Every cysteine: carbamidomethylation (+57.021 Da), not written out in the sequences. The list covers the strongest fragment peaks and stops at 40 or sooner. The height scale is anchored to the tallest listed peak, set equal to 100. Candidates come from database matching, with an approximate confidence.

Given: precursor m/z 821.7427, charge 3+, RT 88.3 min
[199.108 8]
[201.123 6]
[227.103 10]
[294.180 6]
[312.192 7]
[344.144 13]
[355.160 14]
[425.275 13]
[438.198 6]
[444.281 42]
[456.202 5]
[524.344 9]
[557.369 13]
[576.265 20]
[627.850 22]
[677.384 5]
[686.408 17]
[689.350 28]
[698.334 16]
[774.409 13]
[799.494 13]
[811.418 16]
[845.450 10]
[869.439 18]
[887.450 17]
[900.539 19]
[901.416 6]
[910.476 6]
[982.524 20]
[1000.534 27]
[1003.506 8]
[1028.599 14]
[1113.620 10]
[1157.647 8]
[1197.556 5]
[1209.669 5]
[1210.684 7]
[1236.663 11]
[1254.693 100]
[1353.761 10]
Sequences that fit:
#1 IDDIWN(+0.98)LEVKENFAGEATLQR at M+1 (speculative, 30%)
#2 IDDIWNLEVKEN(+0.98)FAGEATLQR at M+1 (speculative, 25%)
Observed mass: 2462.206 Da (M+1 peak)
Matched peaks, taking the likeliest candidate: y7 = 774.41; y8 +A = 845.45; y16^2 = 910.48; y17^2 +W = 1003.51; b3 +IDD = 344.14; a2 = 201.12

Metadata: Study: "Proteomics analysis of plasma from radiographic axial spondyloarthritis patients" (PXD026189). Organism(s): Homo sapiens. Sample conditions: material: depleted plasma; treatment: adalimumab; clinical group: axial spondyloarthritis, non-responder. Protein cleavage by trypsin. Acquisition was done on Q Exactive HF.